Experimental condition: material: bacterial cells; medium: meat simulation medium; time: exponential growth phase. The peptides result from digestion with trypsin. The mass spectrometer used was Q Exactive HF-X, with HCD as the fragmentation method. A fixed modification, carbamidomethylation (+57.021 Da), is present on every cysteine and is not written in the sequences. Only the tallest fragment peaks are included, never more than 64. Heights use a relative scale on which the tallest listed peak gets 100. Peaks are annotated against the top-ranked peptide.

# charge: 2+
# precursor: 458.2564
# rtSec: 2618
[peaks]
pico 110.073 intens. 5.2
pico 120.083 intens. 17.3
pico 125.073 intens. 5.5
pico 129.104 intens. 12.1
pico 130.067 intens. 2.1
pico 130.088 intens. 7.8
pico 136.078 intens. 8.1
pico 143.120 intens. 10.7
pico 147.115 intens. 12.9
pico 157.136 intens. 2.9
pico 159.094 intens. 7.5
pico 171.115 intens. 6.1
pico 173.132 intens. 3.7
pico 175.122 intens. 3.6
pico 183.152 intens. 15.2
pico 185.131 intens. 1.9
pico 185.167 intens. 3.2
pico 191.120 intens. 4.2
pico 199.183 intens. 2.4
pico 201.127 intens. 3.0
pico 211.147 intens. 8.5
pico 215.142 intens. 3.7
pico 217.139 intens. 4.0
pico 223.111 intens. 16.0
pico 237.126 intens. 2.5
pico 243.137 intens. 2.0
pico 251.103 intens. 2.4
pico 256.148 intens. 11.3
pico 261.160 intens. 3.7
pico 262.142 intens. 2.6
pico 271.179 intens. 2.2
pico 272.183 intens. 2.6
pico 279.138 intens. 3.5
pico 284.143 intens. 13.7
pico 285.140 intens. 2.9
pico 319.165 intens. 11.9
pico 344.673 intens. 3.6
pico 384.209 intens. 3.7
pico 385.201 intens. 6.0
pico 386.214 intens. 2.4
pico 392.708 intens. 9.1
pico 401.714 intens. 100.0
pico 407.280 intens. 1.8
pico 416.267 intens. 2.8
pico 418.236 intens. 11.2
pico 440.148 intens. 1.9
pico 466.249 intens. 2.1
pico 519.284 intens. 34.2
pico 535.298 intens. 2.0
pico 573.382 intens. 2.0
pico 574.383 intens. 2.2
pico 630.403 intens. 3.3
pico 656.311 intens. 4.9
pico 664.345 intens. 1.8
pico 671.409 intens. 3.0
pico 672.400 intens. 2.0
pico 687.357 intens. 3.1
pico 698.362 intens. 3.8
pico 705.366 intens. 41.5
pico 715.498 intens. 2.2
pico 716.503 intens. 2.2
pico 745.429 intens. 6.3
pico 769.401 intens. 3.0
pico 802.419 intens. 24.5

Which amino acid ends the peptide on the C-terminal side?
Lysine, written K.

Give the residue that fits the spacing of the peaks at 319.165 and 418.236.
The peaks are 99.071 apart, matching valine (V) with residue mass 99.068.

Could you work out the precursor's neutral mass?
Using (m/z − 1.00728) × 2, the mass is 914.498 Da.

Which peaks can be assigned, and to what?
147.115 is y1; 262.142 is y2; 319.165 is y3; 418.236 is y4; 519.284 is y5; 705.366 is y6; 802.419 is y7; 401.714 is y7^2+; 211.147 is b2; 769.401 is b7; 129.104 is y1-18; 130.088 is y1-17; 687.357 is y6-18; 344.673 is y6-17^2+; 392.708 is y7-18^2+; 183.152 is a2; 173.132 is int TV-28; 201.127 is int TV; 256.148 is int PW-28; 284.143 is int PW; 656.311 is int PWTVGD; 159.094 is W immonium

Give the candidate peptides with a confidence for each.
LPWTVGDK (confidence 0.99)